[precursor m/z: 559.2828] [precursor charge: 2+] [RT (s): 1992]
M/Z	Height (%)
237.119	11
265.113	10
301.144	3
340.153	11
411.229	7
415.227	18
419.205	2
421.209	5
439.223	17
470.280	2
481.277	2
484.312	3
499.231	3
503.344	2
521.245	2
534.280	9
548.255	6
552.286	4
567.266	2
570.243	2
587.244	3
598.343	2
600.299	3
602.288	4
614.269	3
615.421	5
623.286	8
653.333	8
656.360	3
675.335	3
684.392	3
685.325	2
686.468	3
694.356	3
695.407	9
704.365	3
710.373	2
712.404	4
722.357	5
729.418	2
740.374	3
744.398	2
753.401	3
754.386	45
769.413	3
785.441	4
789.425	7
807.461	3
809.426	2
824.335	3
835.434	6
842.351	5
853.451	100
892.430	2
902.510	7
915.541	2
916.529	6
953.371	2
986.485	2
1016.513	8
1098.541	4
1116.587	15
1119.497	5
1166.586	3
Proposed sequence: TYVTTHPWL [99%]
Elemental formula: C54H76N12O14; Mass error: -8.4 ppm; Cleavages seen: 7 of 8; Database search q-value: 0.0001; Protein match: GPI alpha-1,6-mannosyltransferase 2 (PIGV, Q9NUD9); Observed mass: 1116.551 Da; Residues whose order the peaks leave open: P7-W8
Matched peaks:
a2 237.119
b2 265.113
int. TTH 340.153
y3 415.227
int. VTTH 439.223
y4-H2O 534.280
b5-H2O 548.255
y4 552.286
y5 653.333
b6-H2O 685.325
y6 754.386
y7-H2O 835.434
y7 853.451
b8 986.485
y8 1016.513

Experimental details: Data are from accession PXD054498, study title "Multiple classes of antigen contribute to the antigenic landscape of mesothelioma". Sample: Homo sapiens. Sample details: material: pleural effusion cells; clinical group: epithelioid malignant pleural mesothelioma; extract: HLA class I peptides (W6/32 immunoprecipitation). Peptides analyzed as is, no protease digest. Source instrument: Bruker Daltonics timsTOF series.